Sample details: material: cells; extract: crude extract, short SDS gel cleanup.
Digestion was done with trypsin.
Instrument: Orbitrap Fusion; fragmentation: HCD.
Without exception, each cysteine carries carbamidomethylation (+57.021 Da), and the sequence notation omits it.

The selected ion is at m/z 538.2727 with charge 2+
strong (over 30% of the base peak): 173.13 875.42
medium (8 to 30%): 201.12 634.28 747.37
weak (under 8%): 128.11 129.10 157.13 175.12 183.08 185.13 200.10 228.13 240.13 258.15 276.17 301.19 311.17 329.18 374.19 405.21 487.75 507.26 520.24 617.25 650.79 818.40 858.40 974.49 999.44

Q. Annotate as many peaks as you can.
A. 175.12 y(1) +R, 276.17 y(2) +T, 405.21 y(3) +E, 520.24 y(4) +D, 634.28 y(5) +N, 747.37 y(6) +L, 374.19 y(6)++, 818.40 y(7) +A, 875.42 y(8) +G, 974.49 y(9) +V, 487.75 y(9)++, 201.12 b(2) +TV, 258.15 b(3) +G, 329.18 b(4) +A, 617.25 y(5)-NH3, 858.40 y(8)-NH3, 240.13 b(3)-H2O, 311.17 b(4)-H2O, 173.13 a(2), 301.19 a(4), 157.13 internal AL-CO, 185.13 internal AL, 228.13 internal LN

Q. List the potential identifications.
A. TVGALNDETR [99%]